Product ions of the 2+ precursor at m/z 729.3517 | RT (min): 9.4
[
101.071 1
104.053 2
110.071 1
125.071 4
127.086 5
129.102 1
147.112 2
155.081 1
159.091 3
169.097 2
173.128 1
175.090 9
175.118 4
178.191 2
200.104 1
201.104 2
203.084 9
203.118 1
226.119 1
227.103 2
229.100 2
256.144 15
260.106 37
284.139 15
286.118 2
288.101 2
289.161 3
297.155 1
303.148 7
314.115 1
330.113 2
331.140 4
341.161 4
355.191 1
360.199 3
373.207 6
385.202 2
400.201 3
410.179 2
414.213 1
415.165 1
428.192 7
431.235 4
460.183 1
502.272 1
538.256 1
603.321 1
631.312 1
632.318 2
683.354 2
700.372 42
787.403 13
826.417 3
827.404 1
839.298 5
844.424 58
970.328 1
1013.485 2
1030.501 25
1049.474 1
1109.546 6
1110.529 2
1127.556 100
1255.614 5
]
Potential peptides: {"AMGAPWGSPTAAAGGR": "99%"}
Modified residues: none
Molecular formula: C62H96N20O19S
Calculated mass: 1456.6881 Da
Matched intensity: 87%
Observed mass: 1456.689 Da
Marked peaks: 104.053: immonium M; 159.091: immonium W; 169.097: internal AP; 175.090: a(2); 175.118: y(1); 200.104: internal AAG; 203.084: b(2); 226.119: internal GAP; 256.144: internal PW-CO; 260.106: b(3); 284.139: internal PW; 289.161: y(3); 303.148: a(4); 331.140: b(4); 341.161: internal PWG; 360.199: y(4); 385.202: y(9)-H2O²⁺; 400.201: a(5); 414.213: y(5)-NH3; 428.192: b(5); 431.235: y(5); 502.272: y(6); 603.321: y(7); 700.372: y(8); 787.403: y(9); 826.417: y(10)-H2O; 827.404: y(10)-NH3; 844.424: y(10); 1013.485: y(11)-NH3; 1030.501: y(11); 1109.546: y(12)-H2O; 1110.529: y(12)-NH3; 1127.556: y(12); 1255.614: y(14)

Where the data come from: Protein cleavage by trypsin. Instrument for these spectra: Orbitrap Fusion Lumos.